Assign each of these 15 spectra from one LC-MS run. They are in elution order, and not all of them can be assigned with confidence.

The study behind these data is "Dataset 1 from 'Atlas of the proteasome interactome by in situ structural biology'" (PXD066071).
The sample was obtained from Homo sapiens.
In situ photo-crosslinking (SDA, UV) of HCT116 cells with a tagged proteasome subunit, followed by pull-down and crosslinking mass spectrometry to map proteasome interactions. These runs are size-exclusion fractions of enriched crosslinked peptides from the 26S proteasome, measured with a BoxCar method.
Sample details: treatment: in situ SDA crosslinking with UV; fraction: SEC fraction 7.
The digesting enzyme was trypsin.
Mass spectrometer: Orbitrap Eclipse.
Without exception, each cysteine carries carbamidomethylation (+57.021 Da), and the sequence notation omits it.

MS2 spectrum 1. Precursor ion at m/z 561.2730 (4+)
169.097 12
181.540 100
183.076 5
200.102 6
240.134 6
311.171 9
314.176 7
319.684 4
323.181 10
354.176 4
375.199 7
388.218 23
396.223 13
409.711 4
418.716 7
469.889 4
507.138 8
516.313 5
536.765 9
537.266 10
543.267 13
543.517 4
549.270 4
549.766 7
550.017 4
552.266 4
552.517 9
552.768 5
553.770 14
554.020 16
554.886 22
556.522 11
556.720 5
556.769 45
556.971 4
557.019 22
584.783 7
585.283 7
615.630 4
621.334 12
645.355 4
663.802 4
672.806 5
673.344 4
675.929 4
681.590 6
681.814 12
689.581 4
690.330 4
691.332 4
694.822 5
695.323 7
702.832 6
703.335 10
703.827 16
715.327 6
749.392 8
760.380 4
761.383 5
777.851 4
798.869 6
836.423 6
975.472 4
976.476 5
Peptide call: none found

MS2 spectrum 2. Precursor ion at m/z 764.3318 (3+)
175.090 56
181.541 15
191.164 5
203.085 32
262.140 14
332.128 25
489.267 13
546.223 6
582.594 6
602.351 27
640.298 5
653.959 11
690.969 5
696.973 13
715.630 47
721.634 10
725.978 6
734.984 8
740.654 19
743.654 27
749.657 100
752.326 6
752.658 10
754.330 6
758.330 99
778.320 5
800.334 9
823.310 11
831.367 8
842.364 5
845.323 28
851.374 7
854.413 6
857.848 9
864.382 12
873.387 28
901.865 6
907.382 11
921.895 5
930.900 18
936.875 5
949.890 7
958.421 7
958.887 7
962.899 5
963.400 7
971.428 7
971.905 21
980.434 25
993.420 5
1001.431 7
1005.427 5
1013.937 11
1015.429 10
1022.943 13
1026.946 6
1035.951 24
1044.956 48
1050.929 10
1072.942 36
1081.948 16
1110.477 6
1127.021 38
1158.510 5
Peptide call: AMEVDERPTEQYSDIGGLDK and a calcium ion in place of two protons (+37.947 Da), position not fixed by the fragments, 90%
Explained peaks:
262.140 → y2
489.267 → y5
602.351 → y6
842.364 → y8
1005.427 → y9
873.387 → y15^2
930.900 → y16^2
980.434 → y17^2
653.959 → y17^3
1044.956 → y18^2
696.973 → y18^3
1110.477 → y19^2
740.654 → y19^3
203.085 → b2
332.128 → b3
546.223 → b5
831.367 → b7
1158.510 → b10
845.323 → b14^2
901.865 → b15^2
958.887 → b17^2
1015.429 → b18^2
1072.942 → b19^2
864.382 → y15-18^2
921.895 → y16-18^2
971.428 → y17-18^2
1035.951 → y18-18^2
949.890 → b17-18^2
175.090 → a2
758.330 → parent-18^3

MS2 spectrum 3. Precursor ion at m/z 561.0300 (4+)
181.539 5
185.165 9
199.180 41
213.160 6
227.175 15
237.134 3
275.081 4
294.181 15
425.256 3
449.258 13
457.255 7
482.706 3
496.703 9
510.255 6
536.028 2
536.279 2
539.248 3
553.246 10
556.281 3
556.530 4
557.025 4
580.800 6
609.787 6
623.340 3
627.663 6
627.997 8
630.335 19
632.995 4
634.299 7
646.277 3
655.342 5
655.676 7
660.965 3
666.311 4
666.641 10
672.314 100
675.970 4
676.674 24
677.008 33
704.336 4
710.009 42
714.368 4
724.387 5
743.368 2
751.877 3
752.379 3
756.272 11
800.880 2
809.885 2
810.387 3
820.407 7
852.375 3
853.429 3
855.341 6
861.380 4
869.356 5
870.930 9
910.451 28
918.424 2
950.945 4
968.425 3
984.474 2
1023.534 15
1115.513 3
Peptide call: LLNCTHQDVHLGETLSEFK, 99%
Modifications: only the fixed ones
Monoisotopic mass: 2240.0896 Da
Error: +0.6 ppm
Share of listed intensity explained: 60%
Stretches of unproven order: Q7-D8, S16-E17, F18-K19
Explained peaks:
294.181 → y2
510.255 → y4
623.340 → y5
724.387 → y6
853.429 → y7
910.451 → y8
1023.534 → y9
580.800 → y10^2
630.335 → y11^2
751.877 → y13^2
820.407 → y14^2
870.930 → y15^2
950.945 → y16^2
634.299 → y16^3
672.314 → y17^3
710.009 → y18^3
227.175 → b2
609.787 → b10^2
809.885 → b14^2
743.368 → y13-17^2
800.880 → b14-18^2
199.180 → a2
556.530 → parent-18^4
237.134 → internal VH
275.081 → internal NC
752.379 → y13^2 isotope
810.387 → b14^2 isotope

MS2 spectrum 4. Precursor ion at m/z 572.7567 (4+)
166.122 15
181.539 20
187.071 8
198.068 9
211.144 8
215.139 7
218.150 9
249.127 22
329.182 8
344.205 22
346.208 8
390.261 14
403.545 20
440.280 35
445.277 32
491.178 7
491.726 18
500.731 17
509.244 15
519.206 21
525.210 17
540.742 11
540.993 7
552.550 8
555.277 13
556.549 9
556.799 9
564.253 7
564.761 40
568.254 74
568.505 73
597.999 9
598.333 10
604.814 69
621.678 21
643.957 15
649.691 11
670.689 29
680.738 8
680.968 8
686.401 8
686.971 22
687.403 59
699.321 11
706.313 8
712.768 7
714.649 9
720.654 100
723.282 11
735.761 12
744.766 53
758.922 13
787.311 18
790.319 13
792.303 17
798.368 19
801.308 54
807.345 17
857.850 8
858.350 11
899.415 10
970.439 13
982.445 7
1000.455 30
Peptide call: GATELTHEDYM[Oxidation]EGILEVQAK, carrying a calcium ion in place of two protons (+37.947 Da) at an undetermined site, 90%
Explained peaks:
218.150 → y2
346.208 → y3
445.277 → y4
687.403 → y6
344.205 → y6^2
643.957 → y16^3
686.971 → y17^3
720.654 → y18^3
540.742 → y18^4
744.766 → b13^2
801.308 → b14^2
857.850 → b15^2
329.182 → y3-17
555.277 → b6-18
735.761 → b13-18^2
792.303 → b14-18^2
568.254 → parent-18^4
568.505 → parent-17^4
187.071 → internal EG
215.139 → internal LT
540.993 → y18^4 isotope
858.350 → b15^2 isotope

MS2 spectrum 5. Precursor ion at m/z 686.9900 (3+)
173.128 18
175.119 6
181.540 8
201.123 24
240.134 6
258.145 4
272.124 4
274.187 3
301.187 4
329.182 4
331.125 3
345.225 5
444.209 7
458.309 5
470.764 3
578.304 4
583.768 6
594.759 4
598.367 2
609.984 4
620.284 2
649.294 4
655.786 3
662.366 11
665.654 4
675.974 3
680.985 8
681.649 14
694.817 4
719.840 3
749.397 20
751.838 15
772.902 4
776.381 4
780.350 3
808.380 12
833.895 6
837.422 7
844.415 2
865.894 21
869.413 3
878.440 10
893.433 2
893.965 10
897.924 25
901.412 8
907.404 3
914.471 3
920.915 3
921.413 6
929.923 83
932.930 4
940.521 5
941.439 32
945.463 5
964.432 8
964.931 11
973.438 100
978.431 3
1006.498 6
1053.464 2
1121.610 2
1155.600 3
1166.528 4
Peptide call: no peptide assigned

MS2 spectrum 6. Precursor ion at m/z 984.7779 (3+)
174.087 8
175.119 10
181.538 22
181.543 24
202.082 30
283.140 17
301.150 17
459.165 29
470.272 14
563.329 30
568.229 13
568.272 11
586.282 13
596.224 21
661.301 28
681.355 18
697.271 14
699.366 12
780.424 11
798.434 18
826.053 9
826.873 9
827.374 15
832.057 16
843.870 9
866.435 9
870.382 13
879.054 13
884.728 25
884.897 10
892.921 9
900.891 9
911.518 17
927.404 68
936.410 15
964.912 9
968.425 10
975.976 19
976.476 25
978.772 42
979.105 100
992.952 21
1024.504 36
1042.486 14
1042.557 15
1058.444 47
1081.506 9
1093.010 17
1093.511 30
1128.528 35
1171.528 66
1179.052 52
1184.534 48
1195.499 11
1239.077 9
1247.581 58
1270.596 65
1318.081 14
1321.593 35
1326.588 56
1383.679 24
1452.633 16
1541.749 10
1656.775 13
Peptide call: NSVCH[Oxidation]T[Dehydrated]ATVIANSFMHCGTTSDQFLR, 40% or other, 60%
Explained peaks:
175.119 → y1
563.329 → y4
866.435 → y7
1024.504 → y9
1184.534 → y10
1321.593 → y11
661.301 → y11^2
1452.633 → y12
843.870 → y14^2
900.891 → y15^2
936.410 → y16^2
992.952 → y17^2
1042.486 → y18^2
1093.010 → y19^2
1128.528 → y20^2
1326.588 → y23^2
884.728 → y23^3
202.082 → b2
301.150 → b3
697.271 → b6
968.425 → b9
1081.506 → b10
884.897 → b16^2
964.912 → b17^2
1195.499 → b22^2
927.404 → y16-18^2
1318.081 → y23-17^2
283.140 → b3-18
596.224 → b5-18
174.087 → a2
978.772 → parent-18^3
979.105 → parent-17^3
1093.511 → y19^2 isotope

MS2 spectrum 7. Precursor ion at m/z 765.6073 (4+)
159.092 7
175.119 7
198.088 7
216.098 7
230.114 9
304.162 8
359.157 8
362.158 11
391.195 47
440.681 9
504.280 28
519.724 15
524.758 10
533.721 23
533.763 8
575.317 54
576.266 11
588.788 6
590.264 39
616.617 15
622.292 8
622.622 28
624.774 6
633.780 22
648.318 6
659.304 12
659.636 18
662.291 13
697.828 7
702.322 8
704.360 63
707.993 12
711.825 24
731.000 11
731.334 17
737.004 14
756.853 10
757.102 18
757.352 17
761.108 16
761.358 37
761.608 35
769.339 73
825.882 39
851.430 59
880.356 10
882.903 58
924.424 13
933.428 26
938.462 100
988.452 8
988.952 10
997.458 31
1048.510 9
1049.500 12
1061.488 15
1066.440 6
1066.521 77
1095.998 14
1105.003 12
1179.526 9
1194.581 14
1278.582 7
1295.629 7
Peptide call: HSHPGFGCWLSGVDINTQQSFEALSER, 99%
Modifications: only the fixed ones
Monoisotopic mass: 3058.3992 Da
Error: +0.3 ppm
Share of listed intensity explained: 88%
Stretches of unproven order: H1-H3, P4-C8
Explained peaks:
175.119 → y1
304.162 → y2
391.195 → y3
504.280 → y4
575.317 → y5
704.360 → y6
851.430 → y7
938.462 → y8
1066.521 → y9
533.763 → y9^2
1194.581 → y10
1295.629 → y11
648.318 → y11^2
362.158 → b3
880.356 → b8
440.681 → b8^2
1066.440 → b9
533.721 → b9^2
1179.526 → b10
590.264 → b10^2
633.780 → b11^2
662.291 → b12^2
711.825 → b13^2
769.339 → b14^2
825.882 → b15^2
882.903 → b16^2
933.428 → b17^2
622.622 → b17^3
997.458 → b18^2
1061.488 → b19^2
707.993 → b19^3
1105.003 → b20^2
737.004 → b20^3
1278.582 → b23^2
1048.510 → y9-18
1049.500 → y9-17
524.758 → y9-18^2
588.788 → y10-18^2
624.774 → b11-18^2
924.424 → b17-18^2
988.452 → b18-18^2
988.952 → b18-17^2
1095.998 → b20-18^2
761.108 → parent-18^4
761.358 → parent-17^4
198.088 → internal NT-18
216.098 → internal NT
230.114 → internal TQ
359.157 → internal SGVD
159.092 → W immonium
761.608 → parent-17^4 isotope

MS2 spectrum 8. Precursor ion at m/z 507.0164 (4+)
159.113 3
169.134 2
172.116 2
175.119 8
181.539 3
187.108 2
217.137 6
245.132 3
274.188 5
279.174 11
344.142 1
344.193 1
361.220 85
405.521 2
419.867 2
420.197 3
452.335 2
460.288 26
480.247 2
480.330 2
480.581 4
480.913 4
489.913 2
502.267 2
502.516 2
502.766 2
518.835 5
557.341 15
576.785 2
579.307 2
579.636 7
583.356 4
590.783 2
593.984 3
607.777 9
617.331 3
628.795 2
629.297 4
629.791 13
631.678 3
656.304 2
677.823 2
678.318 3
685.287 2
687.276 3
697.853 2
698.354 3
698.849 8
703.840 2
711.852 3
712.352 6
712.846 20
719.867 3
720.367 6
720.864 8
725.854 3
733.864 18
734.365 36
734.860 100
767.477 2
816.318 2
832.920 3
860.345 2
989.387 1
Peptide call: MLVTFDEELRPLPVSVR and an aluminium ion in place of three protons (+23.958 Da), position not fixed by the fragments, 90%
Explained peaks:
175.119 → y1
274.188 → y2
361.220 → y3
460.288 → y4
557.341 → y5
279.174 → y5^2
767.477 → y7
518.835 → y9^2
583.356 → y10^2
245.132 → b2
860.345 → b7
989.387 → b8
629.791 → b10^2
678.318 → b11^2
734.860 → b12^2
832.920 → b14^2
344.193 → y3-17
725.854 → b12-18^2
217.137 → a2
502.516 → parent-18^4
159.113 → internal VS-28
187.108 → internal VS
480.330 → internal LRPL
502.766 → parent-18^4 isotope

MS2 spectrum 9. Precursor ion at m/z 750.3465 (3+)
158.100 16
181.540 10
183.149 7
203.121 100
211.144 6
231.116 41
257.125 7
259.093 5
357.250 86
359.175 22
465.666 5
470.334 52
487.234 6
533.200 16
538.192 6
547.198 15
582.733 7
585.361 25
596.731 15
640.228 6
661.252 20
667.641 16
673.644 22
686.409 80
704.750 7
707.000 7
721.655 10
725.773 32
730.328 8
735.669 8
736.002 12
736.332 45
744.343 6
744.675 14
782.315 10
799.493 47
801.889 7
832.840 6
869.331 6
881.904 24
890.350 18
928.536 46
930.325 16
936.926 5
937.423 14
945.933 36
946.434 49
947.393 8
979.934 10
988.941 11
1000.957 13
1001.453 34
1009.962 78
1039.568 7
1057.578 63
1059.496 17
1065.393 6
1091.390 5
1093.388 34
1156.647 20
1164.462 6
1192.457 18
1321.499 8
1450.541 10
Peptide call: unassigned

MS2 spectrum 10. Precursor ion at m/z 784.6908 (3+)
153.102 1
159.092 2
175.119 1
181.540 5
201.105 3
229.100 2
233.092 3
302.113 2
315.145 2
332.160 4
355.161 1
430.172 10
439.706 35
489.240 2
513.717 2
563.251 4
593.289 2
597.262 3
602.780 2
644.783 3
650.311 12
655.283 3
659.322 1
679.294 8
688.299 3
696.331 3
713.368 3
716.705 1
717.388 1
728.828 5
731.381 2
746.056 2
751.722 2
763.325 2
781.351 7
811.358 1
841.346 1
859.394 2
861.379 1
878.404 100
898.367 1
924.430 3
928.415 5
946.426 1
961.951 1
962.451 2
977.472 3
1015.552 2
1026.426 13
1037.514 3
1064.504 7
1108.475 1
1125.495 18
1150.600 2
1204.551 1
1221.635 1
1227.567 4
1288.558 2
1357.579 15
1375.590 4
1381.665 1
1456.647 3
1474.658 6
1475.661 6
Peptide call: AGWDPQEGGQVYSVPMGGMMVR, 99%
Modifications: none
Monoisotopic mass: 2351.0497 Da
Error: +0.4 ppm
Share of listed intensity explained: 78%
Stretches of unproven order: A1-W3, P5-Q6, E7-G8, G18-V21
Explained peaks:
175.119 → y1
593.289 → y5
650.311 → y6
781.351 → y7
878.404 → y8
439.706 → y8^2
977.472 → y9
489.240 → y9^2
1064.504 → y10
1227.567 → y11
961.951 → y18^2
315.145 → b3
430.172 → b4
655.283 → b6
841.346 → b8
898.367 → b9
1026.426 → b10
1125.495 → b11
1288.558 → b12
1375.590 → b13
1474.658 → b14
861.379 → y8-17
1108.475 → b11-17
1357.579 → b13-18
1456.647 → b14-18
201.105 → internal PM-28
229.100 → internal PM
302.113 → internal WD
355.161 → internal PQE
597.262 → internal PQEGGQ
159.092 → W immonium
962.451 → y18^2 isotope
1475.661 → b14 isotope

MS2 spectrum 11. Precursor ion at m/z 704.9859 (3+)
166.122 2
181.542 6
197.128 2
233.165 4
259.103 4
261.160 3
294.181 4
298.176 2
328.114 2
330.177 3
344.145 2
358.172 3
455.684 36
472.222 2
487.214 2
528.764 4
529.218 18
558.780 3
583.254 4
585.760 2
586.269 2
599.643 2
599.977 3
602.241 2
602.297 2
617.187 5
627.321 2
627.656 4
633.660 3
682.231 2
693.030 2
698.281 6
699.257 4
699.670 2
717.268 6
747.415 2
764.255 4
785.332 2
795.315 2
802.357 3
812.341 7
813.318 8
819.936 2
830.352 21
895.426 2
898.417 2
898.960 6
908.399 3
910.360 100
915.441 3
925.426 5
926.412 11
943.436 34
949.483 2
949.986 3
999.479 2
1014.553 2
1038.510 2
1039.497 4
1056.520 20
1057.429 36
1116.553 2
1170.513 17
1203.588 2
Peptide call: SGNVEDDLIIFPDDCEFK, 99%
Modifications: only the fixed ones
Monoisotopic mass: 2111.9358 Da
Error: +0.1 ppm
Share of listed intensity explained: 82%
Stretches of unproven order: S1-N3, P12-D13, C15-E16, F17-K18
Explained peaks:
294.181 → y2
583.254 → y4
698.281 → y5
910.360 → y7
455.684 → y7^2
1057.429 → y8
529.218 → y8^2
1170.513 → y9
585.760 → y9^2
259.103 → b3
358.172 → b4
487.214 → b5
602.241 → b6
717.268 → b7
830.352 → b8
943.436 → b9
1056.520 → b10
1203.588 → b11
699.257 → b7-18
812.341 → b8-18
925.426 → b9-18
926.412 → b9-17
1038.510 → b10-18
1039.497 → b10-17
330.177 → a4
802.357 → a8
915.441 → a9
233.165 → internal IF-28
261.160 → internal IF
328.114 → internal PDD
344.145 → internal VED
617.187 → internal PDDCE
764.255 → internal PDDCEF

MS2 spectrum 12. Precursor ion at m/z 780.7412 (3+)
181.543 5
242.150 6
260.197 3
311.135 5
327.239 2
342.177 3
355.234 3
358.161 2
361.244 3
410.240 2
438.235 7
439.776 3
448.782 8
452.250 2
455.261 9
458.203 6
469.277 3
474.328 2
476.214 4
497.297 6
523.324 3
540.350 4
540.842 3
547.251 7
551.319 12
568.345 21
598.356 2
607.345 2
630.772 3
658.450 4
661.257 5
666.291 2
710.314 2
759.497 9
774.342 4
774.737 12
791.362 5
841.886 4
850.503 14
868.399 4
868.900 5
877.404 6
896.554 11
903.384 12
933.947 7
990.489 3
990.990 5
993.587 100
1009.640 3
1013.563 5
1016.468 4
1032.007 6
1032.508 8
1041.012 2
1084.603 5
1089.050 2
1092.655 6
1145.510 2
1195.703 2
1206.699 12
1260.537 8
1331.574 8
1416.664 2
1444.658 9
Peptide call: RYN[Ammonia-loss]EDLELEDAIHTAILTLK, 70% or other, 30%
Explained peaks:
260.197 → y2
361.244 → y3
474.328 → y4
658.450 → y6
759.497 → y7
896.554 → y8
448.782 → y8^2
1009.640 → y9
540.842 → y10^2
1195.703 → y11
598.356 → y11^2
661.257 → b5
774.342 → b6
903.384 → b7
1016.468 → b8
1145.510 → b9
1260.537 → b10
630.772 → b10^2
1331.574 → b11
666.291 → b11^2
1444.658 → b12
791.362 → b13^2
841.886 → b14^2
877.404 → b15^2
933.947 → b16^2
990.489 → b17^2
1041.012 → b18^2
439.776 → y8-18^2
868.399 → b15-18^2
1032.007 → b18-18^2
1032.508 → b18-17^2
1089.050 → b19-17^2
1416.664 → a12
774.737 → parent-18^3
358.161 → internal EDL
868.900 → b15-18^2 isotope
990.990 → b17^2 isotope

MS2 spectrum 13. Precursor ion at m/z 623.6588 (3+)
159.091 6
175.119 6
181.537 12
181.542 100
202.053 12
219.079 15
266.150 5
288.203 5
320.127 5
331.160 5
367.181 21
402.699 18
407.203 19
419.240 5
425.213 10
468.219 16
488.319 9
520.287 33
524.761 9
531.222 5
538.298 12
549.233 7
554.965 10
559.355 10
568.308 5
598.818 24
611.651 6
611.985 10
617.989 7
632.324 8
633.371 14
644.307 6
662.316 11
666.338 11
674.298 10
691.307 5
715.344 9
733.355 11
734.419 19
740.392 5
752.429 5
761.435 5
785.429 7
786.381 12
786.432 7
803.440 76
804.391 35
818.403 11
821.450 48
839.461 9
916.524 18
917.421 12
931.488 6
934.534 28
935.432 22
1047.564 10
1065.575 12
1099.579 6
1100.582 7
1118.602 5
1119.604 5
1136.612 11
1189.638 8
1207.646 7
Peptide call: AM[Oxidation]TTGAIAAMLSTILYS[Dehydrated]R, 85% or other, 15%
Modifications: oxidation on M2 and dehydration on S17
Monoisotopic mass: 1867.9536 Da
Error: +0.5 ppm
Share of listed intensity explained: 54%
Stretches of unproven order: A1-M2, T4-A6, Y16-S17
Explained peaks:
175.119 → y1
407.203 → y3
520.287 → y4
633.371 → y5
734.419 → y6
821.450 → y7
934.534 → y8
1065.575 → y9
1136.612 → y10
1207.646 → y11
219.079 → b2
320.127 → b3
549.233 → b6
662.316 → b7
733.355 → b8
804.391 → b9
935.432 → b10
803.440 → y7-18
916.524 → y8-18
1047.564 → y9-18
1118.602 → y10-18
1189.638 → y11-18
531.222 → b6-18
644.307 → b7-18
715.344 → b8-18
740.392 → b9-64
786.381 → b9-18
917.421 → b10-18
331.160 → internal TTGA
1119.604 → y10-18 isotope

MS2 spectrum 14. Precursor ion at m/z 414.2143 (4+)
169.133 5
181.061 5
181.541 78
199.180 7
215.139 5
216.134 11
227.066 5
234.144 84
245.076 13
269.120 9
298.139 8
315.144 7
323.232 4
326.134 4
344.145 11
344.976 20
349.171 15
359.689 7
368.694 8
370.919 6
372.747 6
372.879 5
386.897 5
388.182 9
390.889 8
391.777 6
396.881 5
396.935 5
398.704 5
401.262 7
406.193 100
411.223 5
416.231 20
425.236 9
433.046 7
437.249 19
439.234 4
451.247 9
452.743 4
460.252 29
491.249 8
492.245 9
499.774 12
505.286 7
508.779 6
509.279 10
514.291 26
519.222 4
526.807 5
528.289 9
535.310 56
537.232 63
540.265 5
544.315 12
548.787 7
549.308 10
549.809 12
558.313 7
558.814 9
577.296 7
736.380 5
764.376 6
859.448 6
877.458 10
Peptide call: unassigned

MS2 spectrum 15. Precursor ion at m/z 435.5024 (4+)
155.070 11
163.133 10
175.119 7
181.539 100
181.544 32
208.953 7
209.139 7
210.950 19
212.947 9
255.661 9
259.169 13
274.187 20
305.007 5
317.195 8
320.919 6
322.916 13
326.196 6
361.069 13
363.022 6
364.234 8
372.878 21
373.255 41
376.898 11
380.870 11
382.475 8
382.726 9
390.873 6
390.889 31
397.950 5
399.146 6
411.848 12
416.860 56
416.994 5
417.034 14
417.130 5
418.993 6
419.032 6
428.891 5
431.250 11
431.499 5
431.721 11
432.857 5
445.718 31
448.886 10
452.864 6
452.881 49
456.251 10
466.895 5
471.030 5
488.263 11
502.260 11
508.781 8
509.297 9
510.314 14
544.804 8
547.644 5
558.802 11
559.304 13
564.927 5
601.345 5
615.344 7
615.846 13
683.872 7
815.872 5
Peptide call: VNPLSLVEIILHVVR, carrying a calcium ion in place of two protons (+37.947 Da) at an undetermined site, 40% or other, 60%
Explained peaks:
175.119 → y1
274.187 → y2
373.255 → y3
510.314 → y4
255.661 → y4^2
508.781 → y8^2
509.297 → y13^3
683.872 → b12^2
431.250 → parent-17^4
431.499 → parent-17^4 isotope